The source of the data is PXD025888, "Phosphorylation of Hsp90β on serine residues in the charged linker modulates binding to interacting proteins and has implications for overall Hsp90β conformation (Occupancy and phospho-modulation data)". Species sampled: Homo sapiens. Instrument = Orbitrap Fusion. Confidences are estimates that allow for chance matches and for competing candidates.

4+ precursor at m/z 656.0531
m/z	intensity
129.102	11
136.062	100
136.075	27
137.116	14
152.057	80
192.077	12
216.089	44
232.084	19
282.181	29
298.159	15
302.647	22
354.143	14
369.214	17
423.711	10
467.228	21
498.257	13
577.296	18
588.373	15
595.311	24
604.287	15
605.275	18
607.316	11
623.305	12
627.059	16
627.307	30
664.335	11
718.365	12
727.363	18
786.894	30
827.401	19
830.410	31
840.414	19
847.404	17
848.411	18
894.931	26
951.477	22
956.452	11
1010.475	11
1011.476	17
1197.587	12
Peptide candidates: unknown